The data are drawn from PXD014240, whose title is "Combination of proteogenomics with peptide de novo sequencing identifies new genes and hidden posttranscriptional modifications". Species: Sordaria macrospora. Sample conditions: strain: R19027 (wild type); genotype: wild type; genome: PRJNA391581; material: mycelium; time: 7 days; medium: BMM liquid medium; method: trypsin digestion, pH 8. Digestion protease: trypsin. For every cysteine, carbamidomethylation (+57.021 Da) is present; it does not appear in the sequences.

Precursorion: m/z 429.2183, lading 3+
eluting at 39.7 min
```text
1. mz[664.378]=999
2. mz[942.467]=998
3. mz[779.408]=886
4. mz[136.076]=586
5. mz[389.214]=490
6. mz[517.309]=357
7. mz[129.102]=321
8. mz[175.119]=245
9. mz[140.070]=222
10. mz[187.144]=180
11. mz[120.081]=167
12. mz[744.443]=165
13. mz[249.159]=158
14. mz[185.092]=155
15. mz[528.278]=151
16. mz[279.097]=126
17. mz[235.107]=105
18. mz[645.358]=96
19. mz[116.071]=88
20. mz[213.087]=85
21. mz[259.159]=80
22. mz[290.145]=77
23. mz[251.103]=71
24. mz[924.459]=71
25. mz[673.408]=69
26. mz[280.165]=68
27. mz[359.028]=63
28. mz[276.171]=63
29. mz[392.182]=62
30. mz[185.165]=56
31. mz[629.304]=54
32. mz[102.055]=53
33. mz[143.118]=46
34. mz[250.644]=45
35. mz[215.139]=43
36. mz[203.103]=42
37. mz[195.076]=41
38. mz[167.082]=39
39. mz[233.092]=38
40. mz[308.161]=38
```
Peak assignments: 175.119 [y1] | 290.145 [y2] | 389.214 [y3] | 517.309 [y4] | 259.159 [y4^2+] | 664.378 [y5] | 779.408 [y6] | 942.467 [y7] | 528.278 [y8^2+] | 250.644 [y4-NH3^2+] | 924.459 [y7-H2O] | 213.087 [b2-H2O] | 102.055 [a1] | 203.103 [a2] | 187.144 [internal TL-CO] | 215.139 [internal TL] | 251.103 [internal YD-CO] | 276.171 [internal FK] | 279.097 [internal YD] | 392.182 [internal LYD] | 120.081 [immonium F] | 136.076 [immonium Y]
Peptide call: ETLYDFKVDR - 99%
Molecular formula: C58H88N14O19 | Calculated monoisotopic mass: 1284.6350 Da | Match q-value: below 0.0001 | Protein: inositol-3-phosphate synthase (SMACR_06543, A0A8S8ZXD5) | Taxon: Sordaria macrospora | Precursor neutral mass: 1284.633 Da